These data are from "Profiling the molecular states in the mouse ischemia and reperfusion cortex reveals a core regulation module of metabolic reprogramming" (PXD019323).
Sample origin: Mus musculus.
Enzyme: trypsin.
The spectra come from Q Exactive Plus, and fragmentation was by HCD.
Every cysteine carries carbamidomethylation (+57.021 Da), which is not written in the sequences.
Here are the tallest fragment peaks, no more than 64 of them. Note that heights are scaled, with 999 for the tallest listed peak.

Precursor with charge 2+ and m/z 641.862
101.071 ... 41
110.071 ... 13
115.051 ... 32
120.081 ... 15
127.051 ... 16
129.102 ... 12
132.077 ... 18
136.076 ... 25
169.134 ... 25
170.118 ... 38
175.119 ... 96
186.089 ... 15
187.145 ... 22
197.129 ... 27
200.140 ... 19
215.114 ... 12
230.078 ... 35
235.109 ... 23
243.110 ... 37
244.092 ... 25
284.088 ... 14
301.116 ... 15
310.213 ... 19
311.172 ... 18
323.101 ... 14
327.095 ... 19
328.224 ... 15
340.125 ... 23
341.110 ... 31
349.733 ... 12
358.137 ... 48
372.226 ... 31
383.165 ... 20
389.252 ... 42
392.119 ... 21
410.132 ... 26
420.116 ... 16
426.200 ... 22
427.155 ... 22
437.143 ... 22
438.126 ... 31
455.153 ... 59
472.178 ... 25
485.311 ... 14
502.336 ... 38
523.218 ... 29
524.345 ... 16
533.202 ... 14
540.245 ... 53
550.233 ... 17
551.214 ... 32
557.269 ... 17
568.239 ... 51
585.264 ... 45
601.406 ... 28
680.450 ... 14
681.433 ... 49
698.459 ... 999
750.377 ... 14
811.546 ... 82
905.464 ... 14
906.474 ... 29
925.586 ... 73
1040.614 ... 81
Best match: GGQDNIPVLK[hydroxyisobutyryl]R - probable
Modifications: hydroxyisobutyrylation on K10 | Formula: C55H95N17O18 | Share of listed intensity explained: 76% | Protein match: Sodium/potassium-transporting ATPase subunit alpha-3 (Atp1a3, Q6PIC6) | Residues: 425-435 | Taxon: Mus musculus | Order not shown by the fragments: none
Ions assigned:
ion	m/z
Q immonium	101.071
b2	115.051
internal PV-CO	169.134
y1	175.119
internal GQ	186.089
internal PV	197.129
a3	215.114
internal DN	230.078
b3	243.110
internal QD	244.092
internal GQD	301.116
internal IPV	310.213
internal LK[hydroxyisobutyryl]	328.224
b4-H2O	340.125
b4-NH3	341.110
y5^2	349.733
b4	358.137
y2-NH3	372.226
y2	389.252
b5-NH3	455.153
b5	472.178
y3-NH3	485.311
y3	502.336
internal PVLK[hydroxyisobutyryl]	524.345
a6	557.269
b6-NH3	568.239
b6	585.264
y4	601.406
y5-NH3	681.433
y5	698.459
y6	811.546
y7	925.586
y8	1040.614